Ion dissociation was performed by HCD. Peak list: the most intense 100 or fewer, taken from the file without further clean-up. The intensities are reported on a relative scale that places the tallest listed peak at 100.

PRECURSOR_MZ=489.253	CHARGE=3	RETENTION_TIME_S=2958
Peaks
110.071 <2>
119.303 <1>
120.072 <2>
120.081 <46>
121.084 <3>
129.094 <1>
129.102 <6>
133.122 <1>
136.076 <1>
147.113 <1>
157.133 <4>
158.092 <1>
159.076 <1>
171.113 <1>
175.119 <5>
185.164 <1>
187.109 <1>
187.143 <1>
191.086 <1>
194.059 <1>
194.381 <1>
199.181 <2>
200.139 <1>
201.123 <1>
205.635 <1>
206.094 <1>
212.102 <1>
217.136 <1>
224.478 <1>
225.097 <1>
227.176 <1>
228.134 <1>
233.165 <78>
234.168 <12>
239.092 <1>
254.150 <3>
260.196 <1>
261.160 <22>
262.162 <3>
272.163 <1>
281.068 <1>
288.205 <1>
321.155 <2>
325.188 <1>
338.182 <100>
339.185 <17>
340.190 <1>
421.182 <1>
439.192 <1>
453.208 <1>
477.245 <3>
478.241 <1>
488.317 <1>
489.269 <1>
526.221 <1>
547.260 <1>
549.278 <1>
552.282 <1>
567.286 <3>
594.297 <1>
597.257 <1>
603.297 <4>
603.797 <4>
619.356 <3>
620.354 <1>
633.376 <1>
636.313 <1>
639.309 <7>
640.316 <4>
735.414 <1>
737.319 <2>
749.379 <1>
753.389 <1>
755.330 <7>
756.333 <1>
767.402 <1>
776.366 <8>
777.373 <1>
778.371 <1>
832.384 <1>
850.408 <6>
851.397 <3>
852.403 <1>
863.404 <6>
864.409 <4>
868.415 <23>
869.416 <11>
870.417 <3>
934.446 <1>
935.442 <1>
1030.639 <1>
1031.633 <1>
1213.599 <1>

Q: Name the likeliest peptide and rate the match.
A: FILGTASHSVDYR (0.99)

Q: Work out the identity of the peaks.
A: 175.119 y1, 338.182 y2, 453.208 y3, 552.282 y4, 639.309 y5, 776.366 y6, 863.404 y7, 934.446 y8, 603.297 y11^2, 261.160 b2, 158.092 y1-NH3, 321.155 y2-NH3, 594.297 y11-H2O^2, 233.165 a2, 159.076 int(GT), 171.113 int(LG), 187.109 int(SV), 199.181 int(IL-CO), 225.097 int(SH), 227.176 int(IL), 439.192 int(HSVD), 110.071 H immonium, 120.081 F immonium, 136.076 Y immonium, 121.084 F immonium isotope, 234.168 a2 isotope, 262.162 b2 isotope, 339.185 y2 isotope, 340.190 y2 2nd isotope, 603.797 y11^2 isotope, 640.316 y5 isotope, 777.373 y6 isotope, 778.371 y6 2nd isotope, 864.409 y7 isotope, 935.442 y8 isotope

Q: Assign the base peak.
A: m/z 338.182 is assigned as y2, that is, the last 2 residues (YR), charge 1+.

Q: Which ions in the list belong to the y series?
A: y1, y2, y3, y4, y5, y6, y7, y8 and y11.

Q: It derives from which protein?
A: FAD-dependent oxidoreductase domain-containing protein 2 (FOXRED2, Q8IWF2), residues 380 to 392.

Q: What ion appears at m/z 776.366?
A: At m/z 776.366 the ion is y6, which denotes the last 6 residues (HSVDYR), charge 1+.